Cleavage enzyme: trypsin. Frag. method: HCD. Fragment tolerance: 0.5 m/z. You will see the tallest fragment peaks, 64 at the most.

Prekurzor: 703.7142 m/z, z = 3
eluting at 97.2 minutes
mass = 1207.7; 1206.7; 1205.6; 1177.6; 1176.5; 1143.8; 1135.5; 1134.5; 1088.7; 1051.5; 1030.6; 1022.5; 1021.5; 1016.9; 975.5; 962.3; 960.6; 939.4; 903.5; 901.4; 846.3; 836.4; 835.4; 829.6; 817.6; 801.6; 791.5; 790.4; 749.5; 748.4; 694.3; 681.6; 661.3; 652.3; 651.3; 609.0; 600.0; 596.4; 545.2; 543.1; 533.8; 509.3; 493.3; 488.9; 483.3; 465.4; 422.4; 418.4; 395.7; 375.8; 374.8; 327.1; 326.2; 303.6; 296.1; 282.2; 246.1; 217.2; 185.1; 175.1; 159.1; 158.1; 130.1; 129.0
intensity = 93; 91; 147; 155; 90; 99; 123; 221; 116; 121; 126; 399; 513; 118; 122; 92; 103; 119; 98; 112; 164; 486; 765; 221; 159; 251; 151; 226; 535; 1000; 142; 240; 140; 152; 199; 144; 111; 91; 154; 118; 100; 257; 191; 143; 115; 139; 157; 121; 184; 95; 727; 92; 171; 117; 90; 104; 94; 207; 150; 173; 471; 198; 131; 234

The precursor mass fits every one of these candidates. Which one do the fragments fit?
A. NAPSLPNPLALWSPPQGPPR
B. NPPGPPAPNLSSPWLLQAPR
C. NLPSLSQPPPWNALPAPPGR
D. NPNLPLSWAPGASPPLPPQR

A, which is NAPSLPNPLALWSPPQGPPR.

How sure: 99%
Fragment matches: y7 at 748.4, y8 at 835.4, y7++ at 374.8, y7 M+1 at 749.5, y9 at 1021.5, y8 M+1 at 836.4, immonium W at 159.1, y9 M+1 at 1022.5, b13++ at 681.6, y10 at 1134.5, y6 at 651.3, a2 or y1-NH3 at 158.1, y1 at 175.1, y6++ at 326.2, y3++ at 185.1, y11 at 1205.6, b7 at 694.3, y10 M+1 at 1135.5, b10 at 975.5, y8++ at 418.4, b11 at 1088.7, b5 at 483.3, y11 M+1 at 1206.7